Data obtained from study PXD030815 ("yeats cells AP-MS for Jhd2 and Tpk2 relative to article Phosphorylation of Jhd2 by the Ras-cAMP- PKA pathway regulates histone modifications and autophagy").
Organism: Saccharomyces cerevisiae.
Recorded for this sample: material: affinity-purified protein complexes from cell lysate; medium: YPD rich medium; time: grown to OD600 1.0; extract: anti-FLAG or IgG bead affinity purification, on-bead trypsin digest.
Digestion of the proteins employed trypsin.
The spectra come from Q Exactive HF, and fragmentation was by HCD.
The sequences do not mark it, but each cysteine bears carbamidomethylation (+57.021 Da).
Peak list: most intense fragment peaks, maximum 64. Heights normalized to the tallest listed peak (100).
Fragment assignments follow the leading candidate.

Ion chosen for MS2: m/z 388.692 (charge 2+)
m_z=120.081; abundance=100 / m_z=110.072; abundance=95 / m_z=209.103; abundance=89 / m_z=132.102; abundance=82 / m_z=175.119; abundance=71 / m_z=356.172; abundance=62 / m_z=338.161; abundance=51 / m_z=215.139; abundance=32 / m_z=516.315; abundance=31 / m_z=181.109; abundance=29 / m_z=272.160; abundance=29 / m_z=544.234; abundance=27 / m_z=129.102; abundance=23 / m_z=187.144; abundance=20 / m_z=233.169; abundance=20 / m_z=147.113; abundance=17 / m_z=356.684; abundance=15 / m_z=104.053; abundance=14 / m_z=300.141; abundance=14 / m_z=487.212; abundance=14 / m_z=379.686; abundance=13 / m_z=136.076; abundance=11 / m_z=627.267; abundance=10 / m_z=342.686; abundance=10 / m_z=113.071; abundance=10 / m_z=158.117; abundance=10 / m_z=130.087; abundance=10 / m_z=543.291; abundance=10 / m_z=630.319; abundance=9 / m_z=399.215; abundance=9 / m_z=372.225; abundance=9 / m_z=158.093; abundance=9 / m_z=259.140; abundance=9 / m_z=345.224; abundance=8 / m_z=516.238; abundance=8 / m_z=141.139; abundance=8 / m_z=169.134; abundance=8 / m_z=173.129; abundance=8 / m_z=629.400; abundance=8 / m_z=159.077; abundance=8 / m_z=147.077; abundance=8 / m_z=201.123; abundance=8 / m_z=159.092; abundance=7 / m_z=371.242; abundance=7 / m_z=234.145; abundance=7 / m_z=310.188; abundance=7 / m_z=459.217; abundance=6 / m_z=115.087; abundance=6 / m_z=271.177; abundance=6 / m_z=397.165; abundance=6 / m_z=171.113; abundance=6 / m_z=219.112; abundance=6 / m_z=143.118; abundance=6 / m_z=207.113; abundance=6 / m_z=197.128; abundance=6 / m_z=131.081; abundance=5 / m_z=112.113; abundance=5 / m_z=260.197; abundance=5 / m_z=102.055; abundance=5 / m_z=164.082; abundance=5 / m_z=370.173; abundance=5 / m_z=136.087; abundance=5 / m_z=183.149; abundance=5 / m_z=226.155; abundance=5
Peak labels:
- 132.102: y1 +L
- 209.103: b2 +HA
- 356.172: b3 +F
- 487.212: b4 +M
- 544.234: b5 +G
- 215.139: y2-H2O
- 272.160: y3-H2O
- 338.161: b3-H2O
- 627.267: b6-H2O
- 181.109: a2
- 459.217: a4
- 516.238: a5
- 379.686: precursor-H2O^2+
- 131.081: internal GT-CO
- 159.077: internal GT
- 219.112: internal AF
- 104.053: immonium M
- 110.072: immonium H
- 120.081: immonium F
Ranking: {"HAFMGTL": "95%"}
PTMs: none
Monoisotopic mass: 775.3687 Da
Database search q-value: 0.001
Source protein: Large ribosomal subunit protein uL3 (RPL3, P14126)
Position in protein: 377-383
Protein's organism: Saccharomyces cerevisiae
Specificity: one end was not made by the enzyme
Residues the ladder does not order: H1-A2